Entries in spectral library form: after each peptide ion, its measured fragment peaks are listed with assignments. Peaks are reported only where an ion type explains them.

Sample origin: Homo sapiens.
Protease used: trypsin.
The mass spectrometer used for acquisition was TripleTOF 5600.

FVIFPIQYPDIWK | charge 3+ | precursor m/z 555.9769
86.098 240 L/I immonium
120.081 242 F immonium
136.077 365 Y immonium
213.089 160 int PD
245.131 220 int FP
329.685 146 y5^2
339.202 389 int PIQ
446.276 321 y3
466.243 142 y7-H2O^2
507.288 224 b4
580.312 200 y9^2
604.354 383 b5
658.352 1000 y5
821.411 264 y6
845.493 146 b7
932.443 385 y7-NH3
949.493 486 y7
Assignment confidence: 99%

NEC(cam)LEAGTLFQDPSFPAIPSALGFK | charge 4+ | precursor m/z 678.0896
86.097 158 L/I immonium
120.081 249 F immonium
169.097 75 int PA
244.095 116 b2
276.135 59 int FQ
282.182 69 int PAI
351.208 91 y3
360.216 141 y7^2
404.125 145 b3
464.292 65 y4
517.214 72 b4
573.307 55 int PSALGF
646.261 71 b5
717.301 56 b6
719.421 1000 y7
832.487 107 y8
857.354 97 b8-H2O
875.355 51 b8
903.533 93 y9
970.437 93 b9-H2O
988.427 50 b9
1000.591 205 y10
Assignment confidence: 99%